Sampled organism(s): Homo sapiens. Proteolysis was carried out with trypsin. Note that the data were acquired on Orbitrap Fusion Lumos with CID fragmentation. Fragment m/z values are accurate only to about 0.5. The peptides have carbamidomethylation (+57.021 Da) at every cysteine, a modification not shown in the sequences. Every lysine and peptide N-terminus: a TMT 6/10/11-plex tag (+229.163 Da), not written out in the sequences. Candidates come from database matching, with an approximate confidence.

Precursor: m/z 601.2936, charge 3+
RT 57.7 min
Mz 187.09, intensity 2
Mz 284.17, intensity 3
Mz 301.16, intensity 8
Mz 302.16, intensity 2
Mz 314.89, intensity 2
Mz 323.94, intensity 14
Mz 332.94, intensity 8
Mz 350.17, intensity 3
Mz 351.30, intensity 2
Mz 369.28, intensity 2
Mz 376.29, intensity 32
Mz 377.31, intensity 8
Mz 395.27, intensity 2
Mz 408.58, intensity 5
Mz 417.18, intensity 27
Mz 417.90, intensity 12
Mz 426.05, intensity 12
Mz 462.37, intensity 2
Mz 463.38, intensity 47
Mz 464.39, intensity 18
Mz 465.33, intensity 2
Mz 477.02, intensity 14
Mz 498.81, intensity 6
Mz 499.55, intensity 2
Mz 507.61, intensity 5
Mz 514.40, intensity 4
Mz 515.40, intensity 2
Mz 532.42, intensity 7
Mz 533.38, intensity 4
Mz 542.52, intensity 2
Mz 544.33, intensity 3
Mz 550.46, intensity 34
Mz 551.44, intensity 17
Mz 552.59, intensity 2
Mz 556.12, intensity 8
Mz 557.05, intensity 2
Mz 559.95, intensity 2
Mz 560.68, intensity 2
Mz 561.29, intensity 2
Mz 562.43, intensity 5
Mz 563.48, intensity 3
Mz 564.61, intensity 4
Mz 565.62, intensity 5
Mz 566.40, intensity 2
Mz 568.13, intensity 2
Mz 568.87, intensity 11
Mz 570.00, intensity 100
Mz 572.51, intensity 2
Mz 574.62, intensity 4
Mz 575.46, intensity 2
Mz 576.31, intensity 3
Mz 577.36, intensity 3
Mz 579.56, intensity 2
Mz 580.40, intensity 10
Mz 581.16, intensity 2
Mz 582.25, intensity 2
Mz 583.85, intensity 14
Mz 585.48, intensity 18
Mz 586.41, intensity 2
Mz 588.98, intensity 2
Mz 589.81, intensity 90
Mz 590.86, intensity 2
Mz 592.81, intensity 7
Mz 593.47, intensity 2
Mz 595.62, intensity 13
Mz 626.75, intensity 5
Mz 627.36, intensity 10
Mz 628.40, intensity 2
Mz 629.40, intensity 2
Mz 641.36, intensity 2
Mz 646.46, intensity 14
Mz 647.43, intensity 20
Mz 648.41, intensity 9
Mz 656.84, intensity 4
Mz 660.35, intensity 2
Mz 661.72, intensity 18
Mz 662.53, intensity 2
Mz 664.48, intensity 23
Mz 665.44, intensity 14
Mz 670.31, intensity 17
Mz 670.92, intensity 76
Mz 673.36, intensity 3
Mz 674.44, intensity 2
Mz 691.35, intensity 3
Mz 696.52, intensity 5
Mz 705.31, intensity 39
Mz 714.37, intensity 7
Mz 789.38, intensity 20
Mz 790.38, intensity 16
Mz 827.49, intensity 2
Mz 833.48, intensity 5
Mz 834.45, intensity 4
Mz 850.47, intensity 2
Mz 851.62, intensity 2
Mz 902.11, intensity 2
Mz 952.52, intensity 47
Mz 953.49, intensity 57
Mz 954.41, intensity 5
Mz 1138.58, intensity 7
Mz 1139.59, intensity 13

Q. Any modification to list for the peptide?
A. The answer is no.

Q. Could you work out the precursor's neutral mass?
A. Evaluating 3 × (m/z − 1.00728) gives 1800.859 Da.

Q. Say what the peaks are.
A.
332.94  y4^2
376.29  y1
377.31  y1+i
426.05  y5^2
463.38  y2
464.39  y2+i
477.02  b6^2
532.42  y3-H2O
550.46  y3
551.44  y3+i
570.00  b7^2
595.62  prec-H2O^3
646.46  y4-H2O
647.43  y4-NH3
648.41  y4-NH3+i
660.35  b4
664.48  y4
670.31  b9^2
789.38  b5
833.48  y5-NH3
850.47  y5
952.52  b6
1138.58  b7

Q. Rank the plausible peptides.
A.
* GDEEEYWNSSK [very strong, 99%]

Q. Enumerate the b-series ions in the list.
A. b4, b5, b6, b7 and b9.

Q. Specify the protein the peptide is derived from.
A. Spermatogenesis-defective protein 39 homolog (VIPAS39, Q9H9C1), residues 6 to 16.

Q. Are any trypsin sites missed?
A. No.